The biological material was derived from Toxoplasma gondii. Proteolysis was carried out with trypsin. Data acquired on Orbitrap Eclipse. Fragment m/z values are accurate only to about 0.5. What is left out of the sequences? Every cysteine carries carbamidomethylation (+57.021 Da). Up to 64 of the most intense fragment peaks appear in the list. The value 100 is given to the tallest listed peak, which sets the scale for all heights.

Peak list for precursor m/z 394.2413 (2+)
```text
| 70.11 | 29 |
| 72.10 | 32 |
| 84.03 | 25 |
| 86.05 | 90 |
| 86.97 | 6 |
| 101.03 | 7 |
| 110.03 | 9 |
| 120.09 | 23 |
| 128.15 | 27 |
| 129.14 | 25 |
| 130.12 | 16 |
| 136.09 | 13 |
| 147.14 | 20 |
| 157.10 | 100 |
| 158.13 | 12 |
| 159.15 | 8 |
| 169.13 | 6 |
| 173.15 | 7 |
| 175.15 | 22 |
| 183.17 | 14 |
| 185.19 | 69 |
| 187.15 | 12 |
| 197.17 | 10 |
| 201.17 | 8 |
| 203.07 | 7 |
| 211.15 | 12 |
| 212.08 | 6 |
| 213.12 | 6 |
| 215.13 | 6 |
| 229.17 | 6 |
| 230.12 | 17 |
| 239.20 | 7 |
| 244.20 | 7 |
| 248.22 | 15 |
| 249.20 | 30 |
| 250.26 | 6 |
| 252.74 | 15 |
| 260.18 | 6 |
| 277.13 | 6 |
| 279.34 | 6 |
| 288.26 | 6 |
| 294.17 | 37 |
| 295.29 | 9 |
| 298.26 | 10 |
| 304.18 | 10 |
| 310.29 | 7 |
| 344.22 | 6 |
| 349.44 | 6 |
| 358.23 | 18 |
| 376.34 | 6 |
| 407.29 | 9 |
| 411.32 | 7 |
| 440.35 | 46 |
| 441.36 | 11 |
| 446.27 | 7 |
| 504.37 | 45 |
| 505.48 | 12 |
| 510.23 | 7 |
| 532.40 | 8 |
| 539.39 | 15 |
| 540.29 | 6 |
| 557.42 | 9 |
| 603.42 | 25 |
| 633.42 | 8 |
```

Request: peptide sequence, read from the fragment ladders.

The precursor has m/z 394.2413 and charge 2+, which gives a neutral mass of 786.468 Da.

The y-ion series, read from the C-terminus, with a start of 19.018 (water plus a proton):
y1 147.14: +128.12 = K/Q
y2 294.17: +147.03 = possibly F, or M(+15.99)
y3 407.29: +113.12 = L/I
y4 504.37: +97.08 = P
y5 603.42: +99.05 = V
The gap from the last y ion to the whole peptide (MH+) is 184.06, which corresponds to a gap that could be A + L/I, or P + S

Partial sequence: <gap 184.06>VPL<gap 147.03>(K/Q). I and L are not distinguished.

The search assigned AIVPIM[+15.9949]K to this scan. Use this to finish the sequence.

AI accounts for the 184.06 gap (calc. 184.121).
M[+15.9949] accounts for the 147.03 gap (calc. 147.035).
Calculated mass 786.467 Da; observed 786.468 Da.

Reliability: 99%
Peak assignments:
immonium P: 70.11
immonium V: 72.10
immonium L/I: 86.05
y1: 147.14
a2: 157.10
b2: 185.19
y4 2+: 252.74
y2-NH3: 277.13
y2: 294.17
y3: 407.29
y4: 504.37
y4 isotope: 505.48
y5: 603.42